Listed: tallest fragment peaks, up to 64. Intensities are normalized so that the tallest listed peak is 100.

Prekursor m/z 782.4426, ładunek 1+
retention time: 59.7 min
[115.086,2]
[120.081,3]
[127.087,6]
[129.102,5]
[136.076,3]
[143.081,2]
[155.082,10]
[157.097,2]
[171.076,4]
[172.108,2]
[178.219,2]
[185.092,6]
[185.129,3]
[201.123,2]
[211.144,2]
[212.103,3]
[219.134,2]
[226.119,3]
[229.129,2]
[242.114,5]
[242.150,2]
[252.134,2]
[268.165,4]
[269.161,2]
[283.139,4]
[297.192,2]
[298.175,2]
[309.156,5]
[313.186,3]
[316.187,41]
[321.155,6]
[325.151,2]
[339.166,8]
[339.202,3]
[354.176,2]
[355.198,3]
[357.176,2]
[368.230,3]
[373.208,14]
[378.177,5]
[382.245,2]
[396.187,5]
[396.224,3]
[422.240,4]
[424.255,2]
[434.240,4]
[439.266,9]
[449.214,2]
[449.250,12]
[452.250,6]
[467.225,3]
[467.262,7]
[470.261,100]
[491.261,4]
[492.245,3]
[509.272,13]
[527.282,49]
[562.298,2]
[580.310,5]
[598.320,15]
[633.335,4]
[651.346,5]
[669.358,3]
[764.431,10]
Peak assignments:
219.134: y2
316.187: y3
373.208: y4
470.261: y5
527.282: y6
598.320: y7
669.358: y8
185.129: b2
313.186: b4
467.262: b6
651.346: b8
201.123: y2-H2O
298.175: y3-H2O
355.198: y4-H2O
452.250: y5-H2O
509.272: y6-H2O
580.310: y7-H2O
449.250: b6-H2O
633.335: b8-H2O
439.266: a6
764.431: parent-H2O
115.086: int. AA-CO
127.087: int. GP-CO
143.081: int. AA
155.082: int. GP
157.097: int. PS-CO
185.092: int. PS
212.103: int. GPG
226.119: int. AGP
242.114: int. GPS
252.134: int. PGP
283.139: int. AGPG
309.156: int. GPGP
339.166: int. PGPS
Rank 1: LAAGPGPSL
Confidence: firm, 99%
Precursor mass error: +2.5 ppm
Bonds covered: 8 of 8
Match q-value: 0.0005
Protein match: Insulin-like growth factor-binding protein 4 (IGFBP4, P22692)
Residues: 12-20
Species: Homo sapiens

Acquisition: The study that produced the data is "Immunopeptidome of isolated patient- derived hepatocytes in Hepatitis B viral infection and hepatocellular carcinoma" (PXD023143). The sample derives from Homo sapiens. The sample: extract: HLA-I bound peptides (immunoprecipitation). A protease was not used on the sample before the peptides were measured. Data were collected with HCD fragmentation on Orbitrap Fusion Lumos.